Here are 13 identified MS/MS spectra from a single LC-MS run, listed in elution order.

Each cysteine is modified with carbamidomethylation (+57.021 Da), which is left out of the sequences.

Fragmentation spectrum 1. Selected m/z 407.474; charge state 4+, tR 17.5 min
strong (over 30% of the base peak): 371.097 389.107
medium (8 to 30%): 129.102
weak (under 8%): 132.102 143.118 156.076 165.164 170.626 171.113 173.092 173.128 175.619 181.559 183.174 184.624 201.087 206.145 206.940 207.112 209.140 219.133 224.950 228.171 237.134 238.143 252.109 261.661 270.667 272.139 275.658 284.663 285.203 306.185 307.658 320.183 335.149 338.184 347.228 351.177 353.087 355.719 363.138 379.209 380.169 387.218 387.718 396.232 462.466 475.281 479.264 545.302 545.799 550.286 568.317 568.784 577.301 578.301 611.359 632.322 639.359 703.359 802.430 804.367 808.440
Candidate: RKM[Oxidation]AEAVQNHVKSL
Certainty: probable
Alternative assignments: none in contention
Elemental formula: C68H119N23O21S
Calculated monoisotopic mass: 1625.8672 Da
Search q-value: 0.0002
Source protein: Thioredoxin reductase 2, mitochondrial (TXNRD2, Q9NNW7)
Marked peaks:
132.102 → y1
219.133 → y2
285.203 → b2
307.658 → b5-H2O++
347.228 → y3
568.317 → b5-CH4SO
632.322 → b5
639.359 → b6-CH4SO
703.359 → b6
802.430 → b7
808.440 → y7-NH3

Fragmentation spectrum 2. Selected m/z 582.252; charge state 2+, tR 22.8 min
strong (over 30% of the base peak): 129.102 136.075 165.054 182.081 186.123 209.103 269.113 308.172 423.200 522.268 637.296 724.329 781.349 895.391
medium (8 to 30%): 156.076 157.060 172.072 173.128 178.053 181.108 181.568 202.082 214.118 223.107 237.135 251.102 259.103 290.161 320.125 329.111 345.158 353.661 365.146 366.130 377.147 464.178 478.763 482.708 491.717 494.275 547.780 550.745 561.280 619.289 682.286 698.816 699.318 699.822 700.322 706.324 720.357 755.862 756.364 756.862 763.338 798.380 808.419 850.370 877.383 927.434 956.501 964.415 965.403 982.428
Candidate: HAVDVDSGNSY
Certainty: secure
Alternative assignments: none in contention
Elemental formula: C48H70N14O20
Calculated monoisotopic mass: 1162.4891 Da
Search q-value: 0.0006
Source protein: Misshapen-like kinase 1 (MINK1, Q8N4C8)
Marked peaks:
136.075 → imm(Y)
172.072 → int. GN
181.108 → a2
182.081 → y1
202.082 → int. NS
209.103 → b2
251.102 → y2-H2O
259.103 → int. SGN
269.113 → y2
290.161 → b3-H2O
308.172 → b3
353.661 → b7-H2O++
365.146 → y3-H2O
366.130 → y3-NH3
423.200 → b4
482.708 → b10-H2O++
491.717 → b10++
494.275 → a5
522.268 → b5
619.289 → b6-H2O
637.296 → b6
706.324 → b7-H2O
724.329 → b7
763.338 → b8-H2O
781.349 → b8
877.383 → b9-H2O
895.391 → b9
964.415 → b10-H2O
965.403 → b10-NH3
982.428 → b10

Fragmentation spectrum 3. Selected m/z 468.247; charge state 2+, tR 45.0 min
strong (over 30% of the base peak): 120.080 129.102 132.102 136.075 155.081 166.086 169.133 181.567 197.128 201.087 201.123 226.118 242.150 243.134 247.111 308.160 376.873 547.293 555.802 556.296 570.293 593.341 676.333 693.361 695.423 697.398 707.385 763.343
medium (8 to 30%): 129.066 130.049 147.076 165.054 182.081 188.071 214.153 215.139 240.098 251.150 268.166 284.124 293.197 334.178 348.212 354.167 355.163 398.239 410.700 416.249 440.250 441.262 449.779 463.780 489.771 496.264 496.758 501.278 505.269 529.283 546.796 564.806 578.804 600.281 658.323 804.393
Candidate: KSISMEQL
Certainty: secure
Alternative assignments: none in contention
Elemental formula: C39H70N10O14S
Calculated monoisotopic mass: 934.4794 Da
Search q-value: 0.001
Source protein: Protein piccolo (PCLO, Q9Y6V0)
Marked peaks:
132.102 → y1
242.150 → y2-H2O
243.134 → y2-NH3
398.239 → b4-H2O
416.249 → b4
529.283 → b5-H2O
547.293 → b5
658.323 → b6-H2O
676.333 → b6
804.393 → b7

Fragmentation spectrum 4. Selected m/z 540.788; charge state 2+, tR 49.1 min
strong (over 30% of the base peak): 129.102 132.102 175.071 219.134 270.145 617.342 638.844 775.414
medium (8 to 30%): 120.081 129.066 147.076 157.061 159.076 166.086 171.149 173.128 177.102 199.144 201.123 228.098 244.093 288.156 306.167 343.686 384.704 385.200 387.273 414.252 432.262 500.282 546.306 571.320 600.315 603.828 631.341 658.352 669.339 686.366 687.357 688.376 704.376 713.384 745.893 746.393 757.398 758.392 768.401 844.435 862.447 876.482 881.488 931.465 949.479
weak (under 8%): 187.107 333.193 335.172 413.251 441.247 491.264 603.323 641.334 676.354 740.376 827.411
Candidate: GFKVNASASSL
Certainty: secure
Alternative assignments: none in contention
Elemental formula: C47H77N13O16
Calculated monoisotopic mass: 1079.5611 Da
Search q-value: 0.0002
Source protein: Fascin (FSCN1, Q16658)
Marked peaks:
120.081 → imm(F)
132.102 → y1
147.076 → int. SS-CO
157.061 → int. SS-H2O
159.076 → int. AS
175.071 → int. SS
177.102 → a2
201.123 → y2-H2O
219.134 → y2
288.156 → y3-H2O
306.167 → y3
333.193 → b3
343.686 → b7-H2O++
413.251 → int. KVNA
414.252 → b4-H2O
432.262 → b4
546.306 → b5
600.315 → b6-NH3
617.342 → b6
686.366 → b7-H2O
704.376 → b7
757.398 → b8-H2O
758.392 → b8-NH3
775.414 → b8
844.435 → b9-H2O
862.447 → b9
876.482 → y9
931.465 → b10-H2O
949.479 → b10

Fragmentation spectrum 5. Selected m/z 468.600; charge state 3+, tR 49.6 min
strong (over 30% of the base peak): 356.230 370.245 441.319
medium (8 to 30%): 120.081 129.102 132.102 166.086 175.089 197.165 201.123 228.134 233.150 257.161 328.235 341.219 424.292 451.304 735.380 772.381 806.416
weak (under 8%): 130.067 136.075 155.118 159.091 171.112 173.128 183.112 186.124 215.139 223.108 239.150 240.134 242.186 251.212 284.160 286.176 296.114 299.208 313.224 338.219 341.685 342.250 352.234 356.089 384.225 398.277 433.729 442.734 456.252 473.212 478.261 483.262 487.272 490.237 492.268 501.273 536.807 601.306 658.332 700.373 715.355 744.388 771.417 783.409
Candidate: GRDSGKVTTVVATL
Certainty: probable
Alternative assignments: none in contention
Elemental formula: C59H106N18O21
Calculated monoisotopic mass: 1402.7780 Da
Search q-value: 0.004
Source protein: Glycogen synthase kinase-3 alpha (GSK3A, P49840)
Marked peaks:
132.102 → y1
215.139 → y2-H2O
233.150 → y2
286.176 → y3-H2O
341.685 → b7-H2O++
442.734 → b9-H2O++
473.212 → b5
492.268 → b10-H2O++
501.273 → b10++
601.306 → b6
700.373 → b7
783.409 → b8-H2O

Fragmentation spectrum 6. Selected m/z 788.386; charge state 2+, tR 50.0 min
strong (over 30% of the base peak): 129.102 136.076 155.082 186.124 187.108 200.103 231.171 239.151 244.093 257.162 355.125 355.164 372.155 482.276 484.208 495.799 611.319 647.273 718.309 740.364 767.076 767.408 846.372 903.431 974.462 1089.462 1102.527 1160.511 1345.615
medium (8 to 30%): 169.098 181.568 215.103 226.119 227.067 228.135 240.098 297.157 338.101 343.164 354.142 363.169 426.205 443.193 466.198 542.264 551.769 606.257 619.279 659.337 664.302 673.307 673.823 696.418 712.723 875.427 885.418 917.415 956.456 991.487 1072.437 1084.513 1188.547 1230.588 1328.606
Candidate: GKAPGAEEYAQQDVL
Certainty: secure
Alternative assignments: none in contention
Elemental formula: C68H106N18O25
Calculated monoisotopic mass: 1574.7577 Da
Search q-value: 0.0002
Source protein: 2',3'-cyclic-nucleotide 3'-phosphodiesterase (CNP, P09543)
Marked peaks:
136.076 → imm(Y)
169.098 → b2-NH3
186.124 → b2
226.119 → int. APG
231.171 → y2
239.151 → b3-H2O
257.162 → b3
297.157 → b7-H2O++
343.164 → int. QDV
355.164 → int. PGAE
363.169 → int. YAQ
372.155 → int. QQD
443.193 → int. AQQD
482.276 → b6
484.208 → int. PGAEE
551.769 → b11++
611.319 → b7
647.273 → int. PGAEEY
664.302 → b13-H2O++
673.307 → b13++
740.364 → b8
875.427 → a9
885.418 → b9-H2O
903.431 → b9
956.456 → b10-H2O
974.462 → b10
1084.513 → b11-H2O
1102.527 → b11
1230.588 → b12
1328.606 → b13-NH3
1345.615 → b13

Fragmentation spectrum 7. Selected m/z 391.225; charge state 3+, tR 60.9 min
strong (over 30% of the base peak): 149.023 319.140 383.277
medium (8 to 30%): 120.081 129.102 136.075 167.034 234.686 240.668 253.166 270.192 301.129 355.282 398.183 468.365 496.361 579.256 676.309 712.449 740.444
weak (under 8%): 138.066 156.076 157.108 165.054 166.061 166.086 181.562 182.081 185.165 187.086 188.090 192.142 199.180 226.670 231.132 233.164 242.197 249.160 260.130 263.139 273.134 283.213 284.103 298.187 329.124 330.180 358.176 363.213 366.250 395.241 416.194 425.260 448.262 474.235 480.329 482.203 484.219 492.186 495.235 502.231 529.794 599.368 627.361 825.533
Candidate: IIRIPPYHY
Certainty: secure
Alternative assignments: none in contention
Elemental formula: C58H86N14O12
Calculated monoisotopic mass: 1170.6550 Da
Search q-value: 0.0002
Source protein: Major vault protein (MVP, Q14764)
Marked peaks:
136.075 → imm(Y)
182.081 → y1
192.142 → b3++
199.180 → a2
301.129 → y2-H2O
319.140 → y2
355.282 → a3
358.176 → int. PPY
366.250 → b3-NH3
383.277 → b3
398.183 → int. PYH
468.365 → a4
480.329 → int. IRIP
482.203 → y3
495.235 → int. PPYH
496.361 → b4
529.794 → y8++
579.256 → y4
676.309 → y5

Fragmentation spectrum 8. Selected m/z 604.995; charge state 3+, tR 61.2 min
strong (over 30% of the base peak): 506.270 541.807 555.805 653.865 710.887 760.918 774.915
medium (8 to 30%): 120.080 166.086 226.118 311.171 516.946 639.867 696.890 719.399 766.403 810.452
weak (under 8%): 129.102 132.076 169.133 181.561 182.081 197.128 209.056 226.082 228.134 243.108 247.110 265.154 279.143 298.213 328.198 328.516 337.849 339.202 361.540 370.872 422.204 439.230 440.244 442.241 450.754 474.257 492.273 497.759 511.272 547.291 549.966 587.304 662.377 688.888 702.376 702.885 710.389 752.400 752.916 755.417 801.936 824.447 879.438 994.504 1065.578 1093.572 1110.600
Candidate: ARERLEQQVPVNQVF
Certainty: secure
Alternative assignments: none in contention
Elemental formula: C79H129N25O24
Calculated monoisotopic mass: 1811.9642 Da
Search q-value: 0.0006
Source protein: Large ribosomal subunit protein uL3 (RPL3, P39023)
Marked peaks:
120.080 → imm(F)
166.086 → y1
169.133 → int. VP-CO
197.128 → int. VP
228.134 → int. QV
243.108 → int. NQ
265.154 → y2
311.171 → int. PVN
439.230 → int. PVNQ
442.241 → b7++
497.759 → b8-NH3++
506.270 → b8++
547.291 → b9-NH3++
555.805 → b9++
653.865 → b11++
702.376 → b12-NH3++
710.887 → b12++
755.417 → b6
766.403 → b13-NH3++
774.915 → b13++
824.447 → b14++
994.504 → b8-NH3
1093.572 → b9-NH3
1110.600 → b9

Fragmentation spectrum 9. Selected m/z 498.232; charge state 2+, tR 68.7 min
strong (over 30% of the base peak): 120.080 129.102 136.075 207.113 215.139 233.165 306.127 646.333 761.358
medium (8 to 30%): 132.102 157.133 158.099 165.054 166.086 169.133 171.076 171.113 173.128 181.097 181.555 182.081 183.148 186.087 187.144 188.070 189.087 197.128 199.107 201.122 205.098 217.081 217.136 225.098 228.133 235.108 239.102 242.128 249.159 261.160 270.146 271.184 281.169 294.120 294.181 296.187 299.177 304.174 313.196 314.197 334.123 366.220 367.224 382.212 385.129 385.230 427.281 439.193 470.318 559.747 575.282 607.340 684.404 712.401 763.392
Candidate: SFDGIDRW
Certainty: probable
Alternative assignments: none in contention
Elemental formula: C45H62N12O14
Calculated monoisotopic mass: 994.4508 Da
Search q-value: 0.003
Marked peaks:
120.080 → imm(F)
205.098 → y1
207.113 → a2
235.108 → b2
646.333 → y5
761.358 → y6

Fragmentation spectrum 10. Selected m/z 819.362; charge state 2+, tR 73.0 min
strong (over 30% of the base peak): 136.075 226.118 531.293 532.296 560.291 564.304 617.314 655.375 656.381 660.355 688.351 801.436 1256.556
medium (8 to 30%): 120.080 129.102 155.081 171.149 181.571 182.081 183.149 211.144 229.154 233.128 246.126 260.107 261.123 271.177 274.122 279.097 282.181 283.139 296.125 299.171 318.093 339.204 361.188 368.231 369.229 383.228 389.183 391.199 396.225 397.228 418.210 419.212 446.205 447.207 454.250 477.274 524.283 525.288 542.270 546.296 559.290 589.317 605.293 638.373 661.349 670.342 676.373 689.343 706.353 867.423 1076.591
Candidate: FKDVDYVCISDNY
Certainty: probable
Alternative assignments: none in contention
Elemental formula: C73H104N16O25S
Calculated monoisotopic mass: 1636.7079 Da
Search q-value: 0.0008
Source protein: Cytosolic non-specific dipeptidase (CNDP2, Q96KP4)
Marked peaks:
120.080 → imm(F)
136.075 → imm(Y)
182.081 → y1
279.097 → y2-NH3
296.125 → y2
391.199 → b3
605.293 → b5
867.423 → b7

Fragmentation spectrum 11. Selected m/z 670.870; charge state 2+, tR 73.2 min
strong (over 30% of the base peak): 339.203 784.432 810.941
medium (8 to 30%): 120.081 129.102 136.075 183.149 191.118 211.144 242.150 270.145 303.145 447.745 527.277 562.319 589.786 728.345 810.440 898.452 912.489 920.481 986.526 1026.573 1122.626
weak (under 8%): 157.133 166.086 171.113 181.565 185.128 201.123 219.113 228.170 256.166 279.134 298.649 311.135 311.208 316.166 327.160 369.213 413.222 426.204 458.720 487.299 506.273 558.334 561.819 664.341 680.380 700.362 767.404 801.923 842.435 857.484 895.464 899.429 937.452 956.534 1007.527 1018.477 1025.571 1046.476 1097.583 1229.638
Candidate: AFPLQPEAQRAL
Certainty: secure
Alternative assignments: none in contention
Elemental formula: C61H97N17O17
Calculated monoisotopic mass: 1339.7248 Da
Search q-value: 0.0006
Source protein: Twinfilin-2 (TWF2, Q6IBS0)
Marked peaks:
120.081 → imm(F)
185.128 → y2-H2O
191.118 → a2
219.113 → b2
316.166 → b3
339.203 → int. PLQ
447.745 → y8-H2O++
487.299 → y4
558.334 → y5
561.819 → y10++
767.404 → y7-NH3
784.432 → y7
895.464 → y8-NH3
912.489 → y8
1025.571 → y9
1026.573 → y9 isotope
1122.626 → y10

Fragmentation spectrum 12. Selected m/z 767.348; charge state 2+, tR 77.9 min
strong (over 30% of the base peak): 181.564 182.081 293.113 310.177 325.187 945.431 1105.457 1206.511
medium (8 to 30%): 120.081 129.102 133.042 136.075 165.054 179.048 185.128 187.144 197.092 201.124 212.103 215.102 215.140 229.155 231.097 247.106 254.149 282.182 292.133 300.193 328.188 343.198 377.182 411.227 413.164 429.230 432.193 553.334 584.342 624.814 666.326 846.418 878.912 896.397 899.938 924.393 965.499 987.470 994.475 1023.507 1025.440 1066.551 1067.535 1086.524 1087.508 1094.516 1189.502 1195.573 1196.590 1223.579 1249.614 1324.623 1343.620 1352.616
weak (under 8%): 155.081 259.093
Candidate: [Acetyl]-ATITCTRFTEEY
Certainty: secure
Alternative assignments: none in contention
Elemental formula: C66H100N16O24S
Calculated monoisotopic mass: 1532.6817 Da
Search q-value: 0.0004
Source protein: Calcium/calmodulin-dependent protein kinase type II subunit alpha (CAMK2A, Q9UQM7)
Marked peaks:
120.081 → imm(F)
133.042 → imm(C(cam))
136.075 → imm(Y)
182.081 → y1
187.144 → int. TI-CO
197.092 → b2-H2O
215.102 → b2
215.140 → int. TI
231.097 → int. TE
259.093 → int. EE
293.113 → y2-H2O
300.193 → a3
310.177 → b3-H2O
328.188 → b3
411.227 → b4-H2O
429.230 → b4
846.418 → b7
945.431 → y7
1094.516 → b9
1105.457 → y8
1189.502 → y9-NH3
1195.573 → a10
1206.511 → y9
1223.579 → b10
1324.623 → a11
1352.616 → b11

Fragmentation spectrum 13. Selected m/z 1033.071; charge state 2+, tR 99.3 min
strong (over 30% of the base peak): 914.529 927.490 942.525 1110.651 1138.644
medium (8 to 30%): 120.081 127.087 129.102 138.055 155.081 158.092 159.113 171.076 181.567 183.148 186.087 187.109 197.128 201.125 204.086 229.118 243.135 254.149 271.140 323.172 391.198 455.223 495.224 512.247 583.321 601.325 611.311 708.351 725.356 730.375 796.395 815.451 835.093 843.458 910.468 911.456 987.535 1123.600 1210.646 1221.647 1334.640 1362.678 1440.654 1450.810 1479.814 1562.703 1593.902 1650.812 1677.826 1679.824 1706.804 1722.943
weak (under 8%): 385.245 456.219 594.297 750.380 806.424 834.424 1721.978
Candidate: TRITEELVPVPGSVNGVNAL
Certainty: probable
Alternative assignments: none in contention
Elemental formula: C90H153N25O30
Calculated monoisotopic mass: 2064.1215 Da
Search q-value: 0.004
Source protein: Excitatory amino acid transporter 1 (SLC1A3, P43003)
Marked peaks:
254.149 → int. VPG
271.140 → int. VNG
455.223 → int. PGSVN
512.247 → int. PGSVNG
583.321 → b5-H2O
601.325 → b5
730.375 → b6
843.458 → b7
910.468 → y10-NH3
914.529 → a8
927.490 → y10
942.525 → b8
1110.651 → a10
1123.600 → y12
1138.644 → b10

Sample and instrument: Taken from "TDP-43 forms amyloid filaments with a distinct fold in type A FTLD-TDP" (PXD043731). Origin (species): Homo sapiens. Sarkosyl-insoluble, pronase-treated TDP-43 filaments dissolved in HFIP, reduced, alkylated, chymotrypsin-digested, STAGE-tip fractionated; nanoLC C18 (HSS T3) on Orbitrap Eclipse, DDA HCD MS2. The digestion used chymotrypsin. The fragmentation method was HCD, and the measurements were made on Orbitrap Eclipse.